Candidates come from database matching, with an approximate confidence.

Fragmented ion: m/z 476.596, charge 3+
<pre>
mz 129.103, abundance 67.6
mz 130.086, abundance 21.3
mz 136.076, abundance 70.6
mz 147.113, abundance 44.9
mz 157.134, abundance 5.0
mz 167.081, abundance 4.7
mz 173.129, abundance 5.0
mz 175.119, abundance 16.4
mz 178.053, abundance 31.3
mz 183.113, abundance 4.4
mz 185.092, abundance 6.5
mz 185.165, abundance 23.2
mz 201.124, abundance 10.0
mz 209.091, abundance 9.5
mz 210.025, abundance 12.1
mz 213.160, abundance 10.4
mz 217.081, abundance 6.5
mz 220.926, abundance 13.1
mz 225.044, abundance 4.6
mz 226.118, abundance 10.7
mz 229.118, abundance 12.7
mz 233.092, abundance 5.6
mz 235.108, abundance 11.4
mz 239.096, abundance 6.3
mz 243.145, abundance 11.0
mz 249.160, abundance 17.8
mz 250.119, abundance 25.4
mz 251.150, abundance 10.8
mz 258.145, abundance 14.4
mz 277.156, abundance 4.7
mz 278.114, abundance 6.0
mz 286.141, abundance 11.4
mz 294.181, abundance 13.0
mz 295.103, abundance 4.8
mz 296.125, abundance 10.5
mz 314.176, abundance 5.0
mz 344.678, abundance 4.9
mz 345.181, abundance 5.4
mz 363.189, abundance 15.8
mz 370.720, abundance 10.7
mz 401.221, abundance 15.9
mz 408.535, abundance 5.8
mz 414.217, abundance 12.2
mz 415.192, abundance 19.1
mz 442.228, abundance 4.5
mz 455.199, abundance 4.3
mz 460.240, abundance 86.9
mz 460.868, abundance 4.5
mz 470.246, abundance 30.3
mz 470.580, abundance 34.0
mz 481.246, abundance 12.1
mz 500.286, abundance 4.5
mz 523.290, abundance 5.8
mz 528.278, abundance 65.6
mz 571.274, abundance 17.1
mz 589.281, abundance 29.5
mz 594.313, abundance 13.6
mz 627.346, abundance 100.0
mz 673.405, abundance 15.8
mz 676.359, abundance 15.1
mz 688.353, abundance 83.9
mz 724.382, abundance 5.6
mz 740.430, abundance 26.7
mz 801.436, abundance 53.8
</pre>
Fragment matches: 129.103 is y1-H2O; 130.086 is y1-NH3; 147.113 is y1; 167.081 is int(PS-H2O); 185.092 is int(PS); 185.165 is int(IV-CO); 201.124 is int(DI-CO); 213.160 is int(IV); 217.081 is int(SE); 226.118 is b2-NH3; 229.118 is int(DI); 243.145 is b2; 258.145 is y2-H2O; 286.141 is y5-H2O^2+; 314.176 is b6^2+; 344.678 is y6^2+; 345.181 is y3-H2O; 363.189 is y3; 370.720 is b7^2+; 401.221 is y7^2+; 415.192 is b4; 442.228 is y4-H2O; 460.240 is y4; 500.286 is a5; 528.278 is b5; 571.274 is y5-H2O; 589.281 is y5; 627.346 is b6; 688.353 is y6; 740.430 is b7; 801.436 is y7
Likeliest peptide: NKGDIVIVEPSEK 99%
Formula: C62H106N16O22
Monoisotopic mass: 1426.7668 Da
Bonds covered: 9 of 12
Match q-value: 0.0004
Protein's organism: Dictyostelium discoideum
Observed mass: 1426.766 Da
Residues the ladder does not order: N1-K2, G3-D4, S11-E12

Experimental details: The sample material stems from Dictyostelium discoideum. Conditions of this sample: strain: AX3; genotype: wild type; treatment: immunoprecipitation with anti-O-Ser-fucose antibody; extract: anti-FOS immunoprecipitate. The protease here was trypsin. How were the spectra acquired? On Q Exactive Plus, using HCD.